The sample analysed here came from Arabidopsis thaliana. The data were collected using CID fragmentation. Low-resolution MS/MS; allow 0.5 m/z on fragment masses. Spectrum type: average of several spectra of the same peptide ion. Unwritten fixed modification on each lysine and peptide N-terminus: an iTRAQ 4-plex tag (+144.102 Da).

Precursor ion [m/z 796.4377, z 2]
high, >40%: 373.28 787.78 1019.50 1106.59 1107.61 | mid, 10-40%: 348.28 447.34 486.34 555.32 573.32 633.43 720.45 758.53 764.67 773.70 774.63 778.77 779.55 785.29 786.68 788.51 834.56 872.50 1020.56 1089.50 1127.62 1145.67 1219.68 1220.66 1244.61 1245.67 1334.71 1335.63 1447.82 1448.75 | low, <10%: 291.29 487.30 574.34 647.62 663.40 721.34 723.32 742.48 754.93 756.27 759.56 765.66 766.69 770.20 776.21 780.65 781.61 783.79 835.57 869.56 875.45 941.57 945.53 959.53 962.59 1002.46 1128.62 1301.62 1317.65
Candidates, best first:
1) IDISGQNSWVGK, 99%
Modifications: only the fixed ones | Chemical formula: C65[13C]6H114N18[15N]2O21 | Calculated mass: 1590.8609 Da | Protein match: Triosephosphate isomerase, chloroplastic (TIM, Q9SKP6) | Position in protein: 119-130 | Species: Arabidopsis thaliana | Residues whose order the peaks leave open: none
Fragment matches:
291.29 y1
348.28 y2
373.28 b2
447.34 y3
486.34 b3
487.30 b3 isotope
555.32 b4-H2O
573.32 b4
574.34 b4 isotope
633.43 y4
720.45 y5
721.34 y5 isotope
758.53 b6
759.56 b6 isotope
787.78 parent-H2O++
834.56 y6
835.57 y6 isotope
872.50 b7
941.57 b8-H2O
945.53 y7-NH3
959.53 b8
962.59 y7
1002.46 y8-NH3
1019.50 y8
1020.56 y8 isotope
1106.59 y9
1107.61 y9 isotope
1127.62 b9-H2O
1145.67 b9
1219.68 y10
1220.66 y10 isotope
1244.61 b10
1245.67 b10 isotope
1301.62 b11
1317.65 y11-NH3
1334.71 y11
1335.63 y11 isotope